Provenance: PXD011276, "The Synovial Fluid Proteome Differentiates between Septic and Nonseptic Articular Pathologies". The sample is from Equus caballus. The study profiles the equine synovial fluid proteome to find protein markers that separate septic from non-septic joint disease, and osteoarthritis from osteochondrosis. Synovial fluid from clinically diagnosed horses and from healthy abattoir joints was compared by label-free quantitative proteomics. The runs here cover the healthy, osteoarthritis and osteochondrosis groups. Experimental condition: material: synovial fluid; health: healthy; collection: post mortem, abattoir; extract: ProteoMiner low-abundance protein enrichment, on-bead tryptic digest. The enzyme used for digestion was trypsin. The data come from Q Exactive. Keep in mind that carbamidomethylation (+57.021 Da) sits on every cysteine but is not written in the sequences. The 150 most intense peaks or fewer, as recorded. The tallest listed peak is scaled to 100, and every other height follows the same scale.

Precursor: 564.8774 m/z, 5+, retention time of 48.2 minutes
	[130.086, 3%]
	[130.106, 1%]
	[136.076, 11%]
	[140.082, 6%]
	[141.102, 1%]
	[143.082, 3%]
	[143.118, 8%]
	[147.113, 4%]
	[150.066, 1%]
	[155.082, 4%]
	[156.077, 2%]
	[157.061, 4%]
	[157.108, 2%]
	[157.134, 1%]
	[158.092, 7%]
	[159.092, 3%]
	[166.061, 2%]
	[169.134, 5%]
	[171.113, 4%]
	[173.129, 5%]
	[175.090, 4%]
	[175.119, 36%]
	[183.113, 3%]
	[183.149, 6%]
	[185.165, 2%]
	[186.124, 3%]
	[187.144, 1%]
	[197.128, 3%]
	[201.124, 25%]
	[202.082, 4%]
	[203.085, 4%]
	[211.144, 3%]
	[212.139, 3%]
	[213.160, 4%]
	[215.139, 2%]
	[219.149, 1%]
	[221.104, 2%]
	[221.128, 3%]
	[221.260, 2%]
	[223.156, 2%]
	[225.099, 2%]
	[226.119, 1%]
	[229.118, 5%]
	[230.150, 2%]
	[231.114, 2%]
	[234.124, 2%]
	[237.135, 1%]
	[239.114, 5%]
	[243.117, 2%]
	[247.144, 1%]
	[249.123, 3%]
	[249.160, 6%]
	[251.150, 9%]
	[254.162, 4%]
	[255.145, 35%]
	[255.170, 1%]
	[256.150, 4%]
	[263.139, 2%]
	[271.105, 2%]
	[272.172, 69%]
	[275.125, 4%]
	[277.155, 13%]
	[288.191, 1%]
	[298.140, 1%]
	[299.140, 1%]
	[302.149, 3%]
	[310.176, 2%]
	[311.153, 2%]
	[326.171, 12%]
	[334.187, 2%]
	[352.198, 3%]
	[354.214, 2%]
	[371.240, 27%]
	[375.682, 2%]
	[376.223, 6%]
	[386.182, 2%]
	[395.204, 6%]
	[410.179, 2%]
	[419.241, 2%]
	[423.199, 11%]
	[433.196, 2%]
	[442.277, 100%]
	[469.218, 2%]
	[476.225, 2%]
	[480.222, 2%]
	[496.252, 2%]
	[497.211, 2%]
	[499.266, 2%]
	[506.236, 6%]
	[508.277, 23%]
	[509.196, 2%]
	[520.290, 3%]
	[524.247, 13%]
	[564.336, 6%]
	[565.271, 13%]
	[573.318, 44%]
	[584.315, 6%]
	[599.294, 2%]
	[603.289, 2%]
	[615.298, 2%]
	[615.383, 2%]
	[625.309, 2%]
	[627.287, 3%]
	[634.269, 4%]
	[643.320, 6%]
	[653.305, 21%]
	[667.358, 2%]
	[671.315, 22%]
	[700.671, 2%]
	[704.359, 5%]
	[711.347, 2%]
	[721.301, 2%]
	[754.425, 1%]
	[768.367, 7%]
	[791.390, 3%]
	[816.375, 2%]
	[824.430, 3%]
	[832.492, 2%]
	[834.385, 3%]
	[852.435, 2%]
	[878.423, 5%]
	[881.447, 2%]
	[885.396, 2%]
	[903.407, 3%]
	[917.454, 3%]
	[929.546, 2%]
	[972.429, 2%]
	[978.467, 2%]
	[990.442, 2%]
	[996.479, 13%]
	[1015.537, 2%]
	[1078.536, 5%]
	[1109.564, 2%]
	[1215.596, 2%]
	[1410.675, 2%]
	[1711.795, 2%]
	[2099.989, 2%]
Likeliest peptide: GDIHTFPLDLSNSAHHSLSSMMAVPR
Match probability: 0.99
Mods: none | Formula: C121H190N36O38S2 | Error: +0.8 ppm | Explained intensity: 73% | Cleavages seen: 18 of 25 | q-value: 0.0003 | Protein: Immunoglobulin heavy constant mu (IGHM, H9GZQ9) | Position in protein: 177-202 | Neutral mass: 2819.351 Da | Order not shown by the fragments: G1-H4, S11-H15
Fragment matches: 143.118 = int AV-CO, 157.108 = y(1)-H2O+, 158.092 = y(1)-NH3+, 169.134 = int VP-CO, 171.113 = int AV, 173.129 = int LS-CO, 175.090 = int MA-CO, 175.119 = y(1)+, 183.113 = int LS-H2O, 183.149 = int PL-CO, 186.124 = y(3)++, 197.128 = int VP, 201.124 = int LS, 202.082 = int SN, 203.085 = int MA, 211.144 = int PL, 221.104 = int HT-H2O, 221.128 = int TF-CO, 223.156 = int IH-CO, 225.099 = int HS, 229.118 = int DI, 231.114 = int TF-H2O, 239.114 = int HT, 249.123 = int TF, 251.150 = int IH, 254.162 = y(2)-H2O+, 255.145 = y(2)-NH3+, 256.150 = y(2)-NH3+ M+1, 272.172 = y(2)+, 275.125 = int HH, 326.171 = int PLD, 334.187 = int IHT-H2O, 352.198 = int IHT, 354.214 = y(3)-NH3+, 371.240 = y(3)+, 375.682 = b(7)-H2O++, 386.182 = int HTF, 395.204 = a(4)+, 410.179 = int NSAH, 423.199 = b(4)+, 433.196 = int SAHH, 442.277 = y(4)+, 496.252 = y(9)++, 499.266 = int IHTF, 506.236 = b(5)-H2O+, 524.247 = b(5)+, 573.318 = y(5)+, 599.294 = y(11)-H2O++, 643.320 = a(6)+, 653.305 = b(6)-H2O+, 671.315 = b(6)+, 704.359 = y(6)+, 768.367 = b(7)+, 791.390 = y(7)+, 878.423 = y(8)+, 881.447 = b(8)+, 978.467 = b(9)-H2O+, 996.479 = b(9)+, 1078.536 = y(10)+, 1109.564 = b(10)+, 1215.596 = y(11)+, 1410.675 = precursor++, 1711.795 = y(16)+, 2099.989 = b(20)-NH3+